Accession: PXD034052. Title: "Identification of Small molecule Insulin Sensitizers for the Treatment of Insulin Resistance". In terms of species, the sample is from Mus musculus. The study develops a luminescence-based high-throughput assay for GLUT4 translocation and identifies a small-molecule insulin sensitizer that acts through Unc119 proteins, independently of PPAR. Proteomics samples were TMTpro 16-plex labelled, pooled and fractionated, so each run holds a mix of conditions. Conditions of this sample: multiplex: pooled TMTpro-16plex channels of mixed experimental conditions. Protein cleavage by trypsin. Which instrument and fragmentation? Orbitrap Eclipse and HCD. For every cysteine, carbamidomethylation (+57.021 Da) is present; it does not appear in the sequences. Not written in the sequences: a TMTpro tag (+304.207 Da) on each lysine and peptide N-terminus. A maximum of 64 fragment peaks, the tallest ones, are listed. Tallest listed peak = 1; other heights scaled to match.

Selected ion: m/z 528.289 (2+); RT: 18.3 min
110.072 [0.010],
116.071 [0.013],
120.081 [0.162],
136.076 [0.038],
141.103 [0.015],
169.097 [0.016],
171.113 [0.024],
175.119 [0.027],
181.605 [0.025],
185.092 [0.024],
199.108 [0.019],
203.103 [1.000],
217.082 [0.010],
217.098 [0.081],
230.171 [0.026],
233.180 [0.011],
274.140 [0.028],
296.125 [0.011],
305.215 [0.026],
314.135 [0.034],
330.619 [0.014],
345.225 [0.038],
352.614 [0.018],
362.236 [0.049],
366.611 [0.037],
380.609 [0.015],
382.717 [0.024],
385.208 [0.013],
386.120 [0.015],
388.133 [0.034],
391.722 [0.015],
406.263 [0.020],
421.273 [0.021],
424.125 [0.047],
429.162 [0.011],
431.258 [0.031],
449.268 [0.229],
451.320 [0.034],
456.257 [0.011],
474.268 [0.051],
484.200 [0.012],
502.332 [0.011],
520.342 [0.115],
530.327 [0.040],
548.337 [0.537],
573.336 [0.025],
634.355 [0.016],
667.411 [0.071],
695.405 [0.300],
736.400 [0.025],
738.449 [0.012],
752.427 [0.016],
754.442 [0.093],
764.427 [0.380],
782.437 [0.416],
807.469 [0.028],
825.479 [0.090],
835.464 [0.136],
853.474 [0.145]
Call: GSVFSAPS
Confidence: very high, 99%
Mods: only the fixed ones; Molecular formula: C41[13C]7H75N9[15N]2O15; Calculated monoisotopic mass: 1054.5620 Da; Backbone bonds with an ion: 6 of 7; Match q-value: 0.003; Organism: Mus musculus; Neutral mass: 1054.563 Da; Specificity: one end was not made by the enzyme; Order not shown by the fragments: P7-S8
Assigned peaks:
mz,ion
120.081,immonium F
141.103,int(AP-28)
169.097,int(AP)
185.092,y2-18
203.103,y2
274.140,y3
305.215,tag ion
362.236,b1
421.273,a2
431.258,b2-18
449.268,b2
520.342,a3
530.327,b3-18
548.337,b3
667.411,a4
695.405,b4
754.442,a5
764.427,b5-18
782.437,b5
825.479,a6
835.464,b6-18
853.474,b6